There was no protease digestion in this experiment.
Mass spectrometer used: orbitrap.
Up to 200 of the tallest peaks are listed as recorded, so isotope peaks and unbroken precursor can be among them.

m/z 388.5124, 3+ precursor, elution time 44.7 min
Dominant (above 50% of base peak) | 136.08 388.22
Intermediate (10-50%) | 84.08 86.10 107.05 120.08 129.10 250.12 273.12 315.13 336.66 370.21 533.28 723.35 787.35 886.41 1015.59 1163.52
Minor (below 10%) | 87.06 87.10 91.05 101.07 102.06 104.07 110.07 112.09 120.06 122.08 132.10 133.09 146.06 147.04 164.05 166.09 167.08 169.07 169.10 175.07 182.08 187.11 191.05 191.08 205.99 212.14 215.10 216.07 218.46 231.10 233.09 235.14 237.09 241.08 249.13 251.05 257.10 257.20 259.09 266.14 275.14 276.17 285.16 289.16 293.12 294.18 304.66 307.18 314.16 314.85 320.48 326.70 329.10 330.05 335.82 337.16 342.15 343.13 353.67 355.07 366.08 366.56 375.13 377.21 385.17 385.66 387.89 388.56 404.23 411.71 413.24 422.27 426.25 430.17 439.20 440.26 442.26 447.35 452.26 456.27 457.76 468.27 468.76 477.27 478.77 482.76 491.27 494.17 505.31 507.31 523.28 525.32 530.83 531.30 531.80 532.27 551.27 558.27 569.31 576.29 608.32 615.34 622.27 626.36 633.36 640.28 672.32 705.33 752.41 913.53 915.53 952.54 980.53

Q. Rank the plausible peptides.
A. NYVDCM[+15.9949]KKF
Confidence: 99%

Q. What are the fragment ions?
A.
immonium K-NH3	84.08
a1	87.06
immonium F	120.08
immonium Y	136.08
y1	166.09
a2	250.12
y2-H2O	276.17
y4++	285.16
y2	294.18
y5-CH4SO++	304.66
y5++	336.66
y5++ 13C	337.16
int(DCM[+15.9949])	366.08
y6-H2O++	385.17
y6-NH3++	385.66
int(M[+15.9949]KK)	404.23
y3	422.27
int(DCM[+15.9949]K)	494.17
y4-CH4SO	505.31
y4	569.31
y5-CH4SO	608.32
y5	672.32
y6-CH4SO	723.35
y6	787.35
y7	886.41
prec	1163.52